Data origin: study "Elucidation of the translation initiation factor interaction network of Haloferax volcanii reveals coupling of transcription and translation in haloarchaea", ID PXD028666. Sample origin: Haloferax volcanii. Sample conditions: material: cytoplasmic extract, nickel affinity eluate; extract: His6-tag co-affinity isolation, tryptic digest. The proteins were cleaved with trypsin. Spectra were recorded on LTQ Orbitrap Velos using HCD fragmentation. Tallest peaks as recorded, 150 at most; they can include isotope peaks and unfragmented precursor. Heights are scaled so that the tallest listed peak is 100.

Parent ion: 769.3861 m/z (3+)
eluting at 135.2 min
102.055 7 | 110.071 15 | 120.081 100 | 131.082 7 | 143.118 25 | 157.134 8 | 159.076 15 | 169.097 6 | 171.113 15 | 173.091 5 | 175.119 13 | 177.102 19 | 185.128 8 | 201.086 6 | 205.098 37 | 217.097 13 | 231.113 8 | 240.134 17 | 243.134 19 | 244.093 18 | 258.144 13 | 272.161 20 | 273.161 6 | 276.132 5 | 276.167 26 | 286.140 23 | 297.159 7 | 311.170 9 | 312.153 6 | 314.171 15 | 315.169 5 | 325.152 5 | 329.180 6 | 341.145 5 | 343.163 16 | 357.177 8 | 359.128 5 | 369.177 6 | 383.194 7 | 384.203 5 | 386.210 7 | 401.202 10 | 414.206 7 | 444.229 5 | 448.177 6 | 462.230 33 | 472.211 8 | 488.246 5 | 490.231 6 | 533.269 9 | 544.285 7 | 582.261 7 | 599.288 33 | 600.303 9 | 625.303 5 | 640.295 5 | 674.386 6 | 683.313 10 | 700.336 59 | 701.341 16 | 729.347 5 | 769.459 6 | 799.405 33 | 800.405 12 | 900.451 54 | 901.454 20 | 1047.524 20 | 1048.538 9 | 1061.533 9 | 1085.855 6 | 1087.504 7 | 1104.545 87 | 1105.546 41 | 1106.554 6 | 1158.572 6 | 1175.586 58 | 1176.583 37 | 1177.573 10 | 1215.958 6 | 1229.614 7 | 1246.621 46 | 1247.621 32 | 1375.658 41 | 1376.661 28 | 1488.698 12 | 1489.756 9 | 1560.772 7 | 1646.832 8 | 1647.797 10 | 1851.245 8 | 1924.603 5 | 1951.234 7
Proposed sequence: FGLGDAVSALEAAGFTVTHGETR
How sure: secure, 99%
Theoretical neutral mass: 2305.1339 Da
Intensity explained: 81%
Bond coverage: 15 of 22
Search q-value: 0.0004
Stretches of unproven order: F1-G2, L3-D5, A6-V7, S8-L10, G20-E21
Explained peaks: {"175.119": "y1", "276.167": "y2", "462.230": "y4", "599.288": "y5", "700.336": "y6", "799.405": "y7", "900.451": "y8", "1047.524": "y9", "1104.545": "y10", "1175.586": "y11", "1246.621": "y12", "1375.658": "y13", "1646.832": "y16", "205.098": "b2", "490.231": "b5", "582.261": "y5-NH3", "683.313": "y6-NH3", "1087.504": "y10-NH3", "1158.572": "y11-NH3", "729.347": "b8-H2O", "177.102": "a2", "131.082": "SA-CO internal", "143.118": "GL-CO internal", "157.134": "AL-CO internal", "159.076": "SA internal", "171.113": "GL internal", "173.091": "EA-CO internal", "185.128": "AL internal", "201.086": "EA internal", "240.134": "AVS-H2O internal", "243.134": "LE internal", "244.093": "GDA internal", "258.144": "AVS internal", "272.161": "SAL internal", "286.140": "LGD internal", "314.171": "ALE internal", "329.180": "AVSA internal", "343.163": "GLGD internal", "357.177": "LGDA internal", "401.202": "SALE internal", "102.055": "E immonium", "110.071": "H immonium", "120.081": "F immonium", "273.161": "SAL internal isotope", "701.341": "y6 isotope", "800.405": "y7 isotope", "901.454": "y8 isotope", "1105.546": "y10 isotope", "1106.554": "y10 2nd isotope", "1176.583": "y11 isotope", "1247.621": "y12 isotope", "1376.661": "y13 isotope"}